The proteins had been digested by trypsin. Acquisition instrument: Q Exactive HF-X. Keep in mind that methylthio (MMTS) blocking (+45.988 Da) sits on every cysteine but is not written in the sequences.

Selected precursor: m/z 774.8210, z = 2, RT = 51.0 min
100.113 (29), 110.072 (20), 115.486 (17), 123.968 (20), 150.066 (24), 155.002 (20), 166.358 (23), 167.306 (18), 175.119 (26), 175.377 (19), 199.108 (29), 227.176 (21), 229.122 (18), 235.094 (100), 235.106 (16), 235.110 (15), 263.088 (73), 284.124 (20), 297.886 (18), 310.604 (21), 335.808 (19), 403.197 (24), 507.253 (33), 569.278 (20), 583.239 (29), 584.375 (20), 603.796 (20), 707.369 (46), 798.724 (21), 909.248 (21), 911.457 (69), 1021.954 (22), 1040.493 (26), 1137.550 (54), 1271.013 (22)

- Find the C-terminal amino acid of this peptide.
  Arginine, symbol R.

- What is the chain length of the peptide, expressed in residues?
  The peptide has 14 residues.

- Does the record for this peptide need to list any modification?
  None.

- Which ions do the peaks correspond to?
  a2+ = 235.094, b2+ = 263.088, y9+ = 911.457, y11+ = 1137.550, y7+ = 707.369, y5+ = 507.253, y1+ = 175.119, y10+ = 1040.493, y4-NH3+ = 403.197, y11++ = 569.278, internal-PEG = 284.124, internal-FS = 235.106

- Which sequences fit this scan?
  CLCPEGFSLSSTGR (near certain)

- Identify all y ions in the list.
  y1, y5, y7, y9, y10 and y11.

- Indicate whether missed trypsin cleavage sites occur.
  No, none.

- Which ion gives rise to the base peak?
  The peak at m/z 235.094 is a2+: the first 2 residues (CL), charge 1+, minus CO.